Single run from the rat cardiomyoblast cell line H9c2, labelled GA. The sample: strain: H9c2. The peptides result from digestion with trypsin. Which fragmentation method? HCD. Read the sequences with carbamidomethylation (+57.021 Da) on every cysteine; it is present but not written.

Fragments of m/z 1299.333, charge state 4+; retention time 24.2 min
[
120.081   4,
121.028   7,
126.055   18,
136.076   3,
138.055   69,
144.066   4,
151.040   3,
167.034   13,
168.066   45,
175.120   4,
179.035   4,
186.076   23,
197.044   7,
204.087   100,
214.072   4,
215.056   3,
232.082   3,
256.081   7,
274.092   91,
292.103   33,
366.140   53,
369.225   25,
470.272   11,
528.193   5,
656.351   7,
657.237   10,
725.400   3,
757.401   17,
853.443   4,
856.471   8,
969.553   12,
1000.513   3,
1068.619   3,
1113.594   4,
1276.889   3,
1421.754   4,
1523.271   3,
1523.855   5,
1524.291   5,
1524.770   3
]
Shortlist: unknown
Precursor neutral mass: 5193.303 Da